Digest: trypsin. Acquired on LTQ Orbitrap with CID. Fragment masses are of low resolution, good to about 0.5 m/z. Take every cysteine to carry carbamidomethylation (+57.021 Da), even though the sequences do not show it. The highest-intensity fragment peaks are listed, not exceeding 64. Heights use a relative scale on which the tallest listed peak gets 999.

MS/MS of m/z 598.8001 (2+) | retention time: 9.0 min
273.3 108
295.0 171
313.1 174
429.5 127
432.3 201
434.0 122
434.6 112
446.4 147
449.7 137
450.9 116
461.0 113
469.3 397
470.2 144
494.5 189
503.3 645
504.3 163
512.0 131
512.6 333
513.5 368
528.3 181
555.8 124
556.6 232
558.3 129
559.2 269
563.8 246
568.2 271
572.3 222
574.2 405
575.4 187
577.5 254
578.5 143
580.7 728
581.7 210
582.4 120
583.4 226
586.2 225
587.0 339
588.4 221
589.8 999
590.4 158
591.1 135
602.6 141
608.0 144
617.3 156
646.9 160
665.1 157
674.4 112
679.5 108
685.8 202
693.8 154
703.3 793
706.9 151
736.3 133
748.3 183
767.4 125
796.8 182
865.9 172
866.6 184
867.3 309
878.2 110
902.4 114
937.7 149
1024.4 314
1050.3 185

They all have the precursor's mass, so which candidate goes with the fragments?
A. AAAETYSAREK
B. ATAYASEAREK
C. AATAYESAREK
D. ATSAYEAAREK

Result: D, ATSAYEAAREK. In terms of matched b and y ions, the counts are 6 for A, 6 for B, 6 for C and 13 for D.

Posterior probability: 0.99
Assignments: 313.1: b4-H2O; 432.3: y3; 434.0: y7++; 469.3: y8++; 503.3: y4; 504.3: y4 isotope; 512.6: y9++; 574.2: y5; 575.4: y5 isotope; 589.8: precursor-H2O++; 703.3: y6; 866.6: y7; 1024.4: y9; 1050.3: b10